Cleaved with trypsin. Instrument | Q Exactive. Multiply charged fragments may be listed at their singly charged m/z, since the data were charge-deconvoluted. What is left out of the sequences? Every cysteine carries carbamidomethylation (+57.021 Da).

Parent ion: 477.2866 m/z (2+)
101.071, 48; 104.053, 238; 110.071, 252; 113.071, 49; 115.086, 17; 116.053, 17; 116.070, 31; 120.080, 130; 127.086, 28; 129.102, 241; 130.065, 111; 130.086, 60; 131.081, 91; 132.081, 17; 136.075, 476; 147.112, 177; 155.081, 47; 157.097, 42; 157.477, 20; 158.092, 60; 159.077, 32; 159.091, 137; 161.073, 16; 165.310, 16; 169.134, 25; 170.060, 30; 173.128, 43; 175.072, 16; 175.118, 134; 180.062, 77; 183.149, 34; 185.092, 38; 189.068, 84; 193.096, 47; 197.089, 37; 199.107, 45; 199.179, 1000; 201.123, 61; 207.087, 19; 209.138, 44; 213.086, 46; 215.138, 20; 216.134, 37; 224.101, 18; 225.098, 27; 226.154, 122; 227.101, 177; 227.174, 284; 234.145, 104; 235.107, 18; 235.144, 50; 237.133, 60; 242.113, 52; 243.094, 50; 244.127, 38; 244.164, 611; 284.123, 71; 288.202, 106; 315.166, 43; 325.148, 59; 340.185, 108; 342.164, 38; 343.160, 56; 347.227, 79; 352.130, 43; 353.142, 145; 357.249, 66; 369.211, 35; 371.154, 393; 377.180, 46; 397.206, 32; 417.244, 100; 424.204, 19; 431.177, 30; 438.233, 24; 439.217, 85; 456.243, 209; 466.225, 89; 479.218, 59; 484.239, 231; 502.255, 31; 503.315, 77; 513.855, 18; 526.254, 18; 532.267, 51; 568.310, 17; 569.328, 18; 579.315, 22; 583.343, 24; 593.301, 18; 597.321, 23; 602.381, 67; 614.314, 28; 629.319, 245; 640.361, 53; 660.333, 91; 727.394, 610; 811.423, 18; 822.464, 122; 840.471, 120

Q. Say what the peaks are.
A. 129.102 is y1-18 | 130.086 is y1-17 | 147.112 is y1 | 199.179 is a2 | 224.101 is int SGP-18 | 226.154 is y2-18 | 227.174 is b2 | 242.113 is int SGP | 244.164 is y2 | 284.123 is int GPE | 340.185 is int PEI | 357.249 is y3 | 371.154 is int SGPE | 397.206 is int GPEI | 569.328 is a6 | 579.315 is b6-18 | 583.343 is y5 | 597.321 is b6 | 640.361 is y6 | 727.394 is y7 | 822.464 is y8-18 | 840.471 is y8

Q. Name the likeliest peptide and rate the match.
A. ILSGPEIPK, probability 99%